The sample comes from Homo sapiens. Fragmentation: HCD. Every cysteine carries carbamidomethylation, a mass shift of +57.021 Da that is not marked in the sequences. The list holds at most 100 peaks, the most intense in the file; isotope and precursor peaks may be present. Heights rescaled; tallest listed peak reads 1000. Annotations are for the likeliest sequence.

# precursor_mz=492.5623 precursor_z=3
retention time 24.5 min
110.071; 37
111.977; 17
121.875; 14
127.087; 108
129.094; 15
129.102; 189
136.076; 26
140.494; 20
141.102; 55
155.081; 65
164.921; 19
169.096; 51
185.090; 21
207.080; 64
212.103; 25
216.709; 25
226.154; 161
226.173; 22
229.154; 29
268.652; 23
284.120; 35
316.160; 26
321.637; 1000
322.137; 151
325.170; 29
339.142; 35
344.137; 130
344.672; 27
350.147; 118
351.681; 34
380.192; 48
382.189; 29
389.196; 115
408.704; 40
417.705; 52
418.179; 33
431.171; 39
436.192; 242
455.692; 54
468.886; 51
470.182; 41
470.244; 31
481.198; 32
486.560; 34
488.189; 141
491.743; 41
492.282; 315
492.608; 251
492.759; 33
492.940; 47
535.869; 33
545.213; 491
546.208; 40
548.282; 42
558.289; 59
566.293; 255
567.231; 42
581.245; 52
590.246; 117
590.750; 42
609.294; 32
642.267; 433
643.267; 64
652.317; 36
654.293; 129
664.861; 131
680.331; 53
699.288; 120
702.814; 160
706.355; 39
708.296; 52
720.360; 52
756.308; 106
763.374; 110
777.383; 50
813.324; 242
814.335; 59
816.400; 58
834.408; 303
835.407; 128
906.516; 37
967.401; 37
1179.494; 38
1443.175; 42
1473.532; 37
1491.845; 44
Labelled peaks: 321.64 y7++, 545.21 y6, 642.27 y7, 834.41 b10, 566.29 b6, 436.19 int. PGGSH, 813.32 y10, 226.15 int. PK, 702.81 y16++, 322.14 y7++ isotope, 488.19 y5, 344.14 y3, 654.29 y15++, 835.41 b10 isotope, 699.29 y8, 350.15 y8++, 590.25 y14++, 389.20 b9++, 127.09 int. GP-CO, 756.31 y9, 155.08 int. GP, 207.08 y2, 643.27 y7 isotope, 814.34 y10 isotope, 816.40 b10-H2O, 141.10 a2, 455.69 y11++, 720.36 b8, 581.25 y14-H2O++, 417.71 b10++, 169.10 b2, 777.38 b9, 380.19 b9-H2O++, 548.28 b6-H2O, 590.75 y14++ isotope, 567.23 int. PGGSHM, 470.18 y5-H2O, 408.70 b10-H2O++, 431.17 y4, 1179.49 y14, 967.40 y12, 110.07 Imm-H, 339.14 int. GGSH, 486.56 p-H2O+++, 351.68 b8-H2O++, 212.10 int. GPG
Peptide matches:
#1 APKPDGPGGGPGGSHMG (secure)
Calculated monoisotopic mass: 1474.6623 Da | Matched intensity: 73% | Bonds covered: 14 of 16 | Source protein: RNA-binding protein FUS (FUS, P35637) | Position in protein: 449-465 | Organism: Homo sapiens | Neutral mass: 1474.665 Da